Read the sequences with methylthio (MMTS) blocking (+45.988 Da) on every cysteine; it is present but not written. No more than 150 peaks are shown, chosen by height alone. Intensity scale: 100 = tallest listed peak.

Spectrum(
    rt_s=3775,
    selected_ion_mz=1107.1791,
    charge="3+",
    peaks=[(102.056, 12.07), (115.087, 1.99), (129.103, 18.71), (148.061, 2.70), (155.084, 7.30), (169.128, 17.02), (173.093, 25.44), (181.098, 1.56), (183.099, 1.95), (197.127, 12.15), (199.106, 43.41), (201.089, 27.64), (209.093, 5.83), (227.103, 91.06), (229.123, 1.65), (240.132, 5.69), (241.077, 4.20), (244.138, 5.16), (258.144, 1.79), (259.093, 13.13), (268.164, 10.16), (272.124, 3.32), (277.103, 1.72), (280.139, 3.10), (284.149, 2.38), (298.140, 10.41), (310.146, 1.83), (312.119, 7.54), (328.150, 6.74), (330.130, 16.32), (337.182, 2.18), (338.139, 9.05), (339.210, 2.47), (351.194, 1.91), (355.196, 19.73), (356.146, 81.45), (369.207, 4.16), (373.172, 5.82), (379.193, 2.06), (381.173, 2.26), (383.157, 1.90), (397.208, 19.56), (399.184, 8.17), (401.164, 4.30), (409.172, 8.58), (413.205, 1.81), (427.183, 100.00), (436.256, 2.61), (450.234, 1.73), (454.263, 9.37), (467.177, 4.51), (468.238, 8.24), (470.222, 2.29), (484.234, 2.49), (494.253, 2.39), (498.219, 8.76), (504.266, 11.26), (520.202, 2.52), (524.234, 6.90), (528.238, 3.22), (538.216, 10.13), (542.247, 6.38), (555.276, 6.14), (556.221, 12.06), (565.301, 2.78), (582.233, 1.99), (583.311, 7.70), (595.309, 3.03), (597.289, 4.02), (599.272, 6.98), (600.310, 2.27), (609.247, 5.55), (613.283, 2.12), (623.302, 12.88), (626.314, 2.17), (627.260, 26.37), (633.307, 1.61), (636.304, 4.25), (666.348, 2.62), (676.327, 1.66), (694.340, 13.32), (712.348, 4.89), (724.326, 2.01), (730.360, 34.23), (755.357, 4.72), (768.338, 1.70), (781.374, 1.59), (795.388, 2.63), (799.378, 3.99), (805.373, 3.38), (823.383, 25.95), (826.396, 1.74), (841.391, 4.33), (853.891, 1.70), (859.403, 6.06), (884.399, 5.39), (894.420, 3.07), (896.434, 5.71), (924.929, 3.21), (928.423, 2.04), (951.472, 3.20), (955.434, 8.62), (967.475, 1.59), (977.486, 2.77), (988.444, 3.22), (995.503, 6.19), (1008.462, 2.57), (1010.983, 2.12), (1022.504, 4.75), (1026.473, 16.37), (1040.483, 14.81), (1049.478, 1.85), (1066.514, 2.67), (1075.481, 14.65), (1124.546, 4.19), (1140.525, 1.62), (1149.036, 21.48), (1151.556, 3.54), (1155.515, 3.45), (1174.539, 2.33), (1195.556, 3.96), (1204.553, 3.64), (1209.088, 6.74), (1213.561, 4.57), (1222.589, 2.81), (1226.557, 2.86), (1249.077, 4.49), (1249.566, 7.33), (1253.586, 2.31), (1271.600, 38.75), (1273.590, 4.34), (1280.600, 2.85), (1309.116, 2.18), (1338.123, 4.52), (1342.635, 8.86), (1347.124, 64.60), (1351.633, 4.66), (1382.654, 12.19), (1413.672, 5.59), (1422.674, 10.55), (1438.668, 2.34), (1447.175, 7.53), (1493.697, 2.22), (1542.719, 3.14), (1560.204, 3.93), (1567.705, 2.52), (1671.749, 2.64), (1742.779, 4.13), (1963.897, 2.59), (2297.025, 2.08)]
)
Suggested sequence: AEPEEAPVAEPEAEKAEEAAPVSEEPEKVEE, 99%
Elemental formula: C141H219N33O59 | Theoretical neutral mass: 3318.5151 Da | Error: +0.1 ppm | Bond coverage: 22 of 30 | Protein match: Induced stolen tip protein TUB8-like (KY290_006860, A0ABQ7W3Y8) | Species: Solanum tuberosum | Observed mass: 3318.515 Da
Peaks accounted for: E immonium 102.056, y1+ 148.061, a2+ 173.093, internal PV 197.127, internal EP-CO 199.106, b2+ 201.089, internal EP-H2O 209.093, internal EP 227.103, internal AAP 240.132, internal EK 258.144, y2-H2O+ 259.093, internal APV 268.164, internal EAA 272.124, y2+ 277.103, b3+ 298.140, internal EEA-H2O 312.119, internal EEA 330.130, internal PEK 355.196, internal EPE 356.146, internal EAPV 397.208, a4+ 399.184, internal AEEA 401.164, b4-H2O+ 409.172, internal PVSE 413.205, b4+ 427.183, internal PEKV 454.263, y4+ 504.266, internal PEEAP 524.234, b5-H2O+ 538.216, internal PVSEE 542.247, internal PEAEK 555.276, b5+ 556.221, internal PEKVE 583.311, b6-H2O+ 609.247, internal PEEAPV 623.302, internal PEAEKA 626.314, b6+ 627.260, y5+ 633.307, y11++ 636.304, y6-H2O+ 712.348, y6+ 730.360, a8+ 795.388, b8-H2O+ 805.373, b8+ 823.383, y7-H2O+ 841.391, y7+ 859.403, b9+ 894.420, y8+ 988.444, y29+++ 1040.483, y9+ 1075.481, y21-NH3++ 1140.525, y21++ 1149.036, y10+ 1174.539, y22-H2O++ 1204.553, y22++ 1213.561, y23++ 1249.077, y11-H2O+ 1253.586, y11+ 1271.600, y25-H2O++ 1338.123, y12+ 1342.635, y25++ 1347.124, y26++ 1382.654, y13+ 1413.672, y27++ 1447.175, y14+ 1542.719, y15+ 1671.749

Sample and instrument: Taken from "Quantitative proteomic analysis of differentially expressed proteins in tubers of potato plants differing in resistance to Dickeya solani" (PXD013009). Species: Solanum tuberosum. The sample: material: tuber tissue. Proteolysis: trypsin. Spectrometer: Q Exactive.